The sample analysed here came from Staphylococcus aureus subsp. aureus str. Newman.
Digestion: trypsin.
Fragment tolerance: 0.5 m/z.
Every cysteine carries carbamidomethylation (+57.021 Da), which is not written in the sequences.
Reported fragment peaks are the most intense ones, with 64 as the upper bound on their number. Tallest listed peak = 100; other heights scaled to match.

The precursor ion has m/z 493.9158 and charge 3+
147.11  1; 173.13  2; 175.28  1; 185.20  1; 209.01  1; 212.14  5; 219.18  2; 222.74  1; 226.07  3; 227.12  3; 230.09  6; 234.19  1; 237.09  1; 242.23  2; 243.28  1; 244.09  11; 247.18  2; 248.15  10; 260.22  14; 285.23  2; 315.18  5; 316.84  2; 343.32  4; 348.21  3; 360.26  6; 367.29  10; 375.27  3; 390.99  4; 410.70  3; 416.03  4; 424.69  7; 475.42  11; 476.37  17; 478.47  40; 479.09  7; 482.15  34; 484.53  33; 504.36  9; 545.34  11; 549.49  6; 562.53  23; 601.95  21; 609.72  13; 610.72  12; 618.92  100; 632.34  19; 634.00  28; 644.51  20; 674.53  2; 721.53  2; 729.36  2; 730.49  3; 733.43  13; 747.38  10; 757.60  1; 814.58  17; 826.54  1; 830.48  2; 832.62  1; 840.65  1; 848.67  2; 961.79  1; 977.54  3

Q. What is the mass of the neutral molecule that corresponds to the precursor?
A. The expression (m/z − 1.00728) × 3 evaluates to 1478.726 Da.

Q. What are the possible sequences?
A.
1. DQFKEVTQEDLK	99%

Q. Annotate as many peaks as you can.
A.
* 260.22 = y2
* 375.27 = y3
* 504.36 = y4
* 632.34 = y5
* 733.43 = y6
* 367.29 = y6 2+
* 545.34 = y9 2+
* 618.92 = y10 2+
* 244.09 = b2
* 747.38 = b6
* 424.69 = b7 2+
* 226.07 = b2-H2O
* 830.48 = b7-H2O
* 601.95 = b10-H2O 2+

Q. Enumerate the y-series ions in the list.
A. y2, y3, y4, y5, y6, y9 and y10.

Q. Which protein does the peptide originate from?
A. Alkyl hydroperoxide reductase C (ahpC, P0A0B5), residues 21 to 32.